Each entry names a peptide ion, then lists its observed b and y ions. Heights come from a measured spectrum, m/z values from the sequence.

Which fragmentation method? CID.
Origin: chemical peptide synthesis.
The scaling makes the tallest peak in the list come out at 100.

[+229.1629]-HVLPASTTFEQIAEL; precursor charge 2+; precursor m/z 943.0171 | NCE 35
367.229 2 b1
466.298 7 b2
573.324 2 y5
579.382 28 b3
592.337 1 b9++
656.859 15 b10++
702.367 2 y6
720.888 96 b11++
747.471 6 b5
777.430 86 b12++
812.948 43 b13++
834.503 4 b6
849.435 2 y7
877.470 100 b14++
1036.599 5 b8
1183.667 7 b9
1306.652 8 y12
1312.710 9 b10
1419.737 2 y13
1440.768 5 b11

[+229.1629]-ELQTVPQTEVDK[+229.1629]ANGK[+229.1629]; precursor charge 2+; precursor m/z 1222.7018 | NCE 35
359.213 4 b1
376.276 8 y1
433.297 24 y2
472.297 12 b2
547.340 8 y3
600.355 40 b3
618.377 4 y4
659.890 4 y8++
701.403 40 b4
710.414 6 y9++
774.443 8 y10++
800.472 100 b5
822.970 32 y11++
897.524 10 b6
914.017 12 b12++
923.028 6 y13++
949.535 10 b13++
975.635 58 y5
987.057 4 y14++
1025.583 4 b7
1043.599 8 y15++
1090.662 14 y6
1126.631 6 b8
1189.730 18 y7
1255.673 8 b9
1318.773 10 y8
1354.742 8 b10
1419.821 4 y9
1469.769 62 b11
1644.932 100 y11
1744.000 14 y12
1827.026 6 b12
1845.048 2 y13
1898.063 16 b13

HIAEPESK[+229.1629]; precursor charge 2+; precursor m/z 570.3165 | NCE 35
251.150 33 b2
322.187 5 b3
345.205 4 y4++
376.276 4 y1
451.230 50 b4
463.308 7 y2
501.787 4 y7++
548.283 5 b5
592.350 2 y3
677.325 3 b6
689.403 100 y4
764.357 1 b7
818.446 18 y5
889.483 90 y6
1002.567 5 y7

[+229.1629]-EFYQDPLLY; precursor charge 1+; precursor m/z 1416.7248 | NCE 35
506.281 3 b2
669.345 5 b3
797.403 10 b4
911.451 2 y7
912.430 100 b5
1009.483 2 b6
1122.567 16 b7
1235.651 34 b8